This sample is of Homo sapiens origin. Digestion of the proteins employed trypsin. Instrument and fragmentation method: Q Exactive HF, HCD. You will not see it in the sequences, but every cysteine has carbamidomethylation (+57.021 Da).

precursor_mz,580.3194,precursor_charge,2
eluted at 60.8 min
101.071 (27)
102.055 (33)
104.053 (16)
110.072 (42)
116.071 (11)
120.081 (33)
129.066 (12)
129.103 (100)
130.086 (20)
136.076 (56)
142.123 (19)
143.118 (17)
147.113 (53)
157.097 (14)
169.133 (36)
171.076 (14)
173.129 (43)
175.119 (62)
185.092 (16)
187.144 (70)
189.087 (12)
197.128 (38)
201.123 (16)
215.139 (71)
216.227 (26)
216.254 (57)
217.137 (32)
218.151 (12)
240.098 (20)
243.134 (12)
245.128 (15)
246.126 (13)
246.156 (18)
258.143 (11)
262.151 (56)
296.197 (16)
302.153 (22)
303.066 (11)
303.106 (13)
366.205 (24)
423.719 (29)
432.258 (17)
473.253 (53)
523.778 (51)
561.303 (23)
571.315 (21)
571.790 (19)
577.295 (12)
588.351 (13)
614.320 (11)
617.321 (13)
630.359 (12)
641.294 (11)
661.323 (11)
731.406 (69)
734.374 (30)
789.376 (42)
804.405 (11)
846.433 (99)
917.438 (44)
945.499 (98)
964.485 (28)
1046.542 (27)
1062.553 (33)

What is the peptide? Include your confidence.
LTVDGLEKER
Certainty: confident
Alternatives: none found

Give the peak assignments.
y7 846.433, y8 945.499, b2 215.139, a2 187.144, y6 731.406, y1 175.119, y8 2+ 473.253, y9 2+ 523.778, b2-H2O 197.128, immonium E 102.055, y7 2+ 423.719, y9 1046.542, y6 2+ 366.205, y4 561.303, precursor-H2O 2+ 571.315, y3 432.258, b3-H2O 296.197

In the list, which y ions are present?
y1, y3, y4, y6, y7, y8 and y9.

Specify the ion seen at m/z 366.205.
The annotation at m/z 366.205 is y6 2+, which stands for the last 6 residues (GLEKER), charge 2+.

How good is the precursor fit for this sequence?
Taking 580.3195 as the calculated m/z, the error equals -0.2 ppm.